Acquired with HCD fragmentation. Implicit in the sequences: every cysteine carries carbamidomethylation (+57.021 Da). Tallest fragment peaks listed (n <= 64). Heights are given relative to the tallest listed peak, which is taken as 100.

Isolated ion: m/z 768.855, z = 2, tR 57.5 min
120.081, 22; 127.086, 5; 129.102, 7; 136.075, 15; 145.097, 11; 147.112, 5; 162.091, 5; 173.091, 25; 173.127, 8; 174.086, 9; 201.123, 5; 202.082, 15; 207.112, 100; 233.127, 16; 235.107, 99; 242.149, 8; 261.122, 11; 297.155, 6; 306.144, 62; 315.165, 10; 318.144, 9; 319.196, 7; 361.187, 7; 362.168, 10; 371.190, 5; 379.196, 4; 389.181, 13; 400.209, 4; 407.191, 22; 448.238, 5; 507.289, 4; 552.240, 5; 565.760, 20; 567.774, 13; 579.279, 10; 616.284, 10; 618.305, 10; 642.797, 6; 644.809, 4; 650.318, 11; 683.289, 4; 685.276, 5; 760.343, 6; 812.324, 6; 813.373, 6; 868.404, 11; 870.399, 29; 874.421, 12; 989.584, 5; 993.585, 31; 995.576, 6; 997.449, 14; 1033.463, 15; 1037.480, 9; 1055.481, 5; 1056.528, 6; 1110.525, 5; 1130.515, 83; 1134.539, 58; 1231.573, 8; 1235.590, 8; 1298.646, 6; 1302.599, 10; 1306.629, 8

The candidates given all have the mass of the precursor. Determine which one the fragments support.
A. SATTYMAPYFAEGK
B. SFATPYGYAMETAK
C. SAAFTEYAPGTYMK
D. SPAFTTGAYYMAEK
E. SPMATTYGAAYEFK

Answer: B
b and y ions that find a matching peak: 1 for A, 16 for B, 1 for C, 2 for D and 1 for E.

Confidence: firm
Labelled peaks: 207.112 is a2, 235.107 is b2, 1130.515 is y10, 306.144 is b3, 870.399 is y8, 173.091 is internal-AT, 120.081 is immonium F, 407.191 is b4, 565.760 is y10²⁺, 233.127 is internal-PY-CO, 1033.463 is y9, 136.075 is immonium Y, 389.181 is b4-H2O, 261.122 is internal-PY, 650.318 is y6, 145.097 is internal-AT-CO, 616.284 is y11²⁺, 579.279 is y5, 362.168 is internal-TPY, 1302.599 is y12, 318.144 is internal-PYG, 1231.573 is y11, 319.196 is y3, 129.102 is y1-H2O, 760.343 is parent-NH3²⁺, 642.797 is y12-H2O²⁺, 813.373 is y7, 201.123 is y2-NH3, 552.240 is internal-PYGYA, 448.238 is y4, 147.112 is y1, 379.196 is a4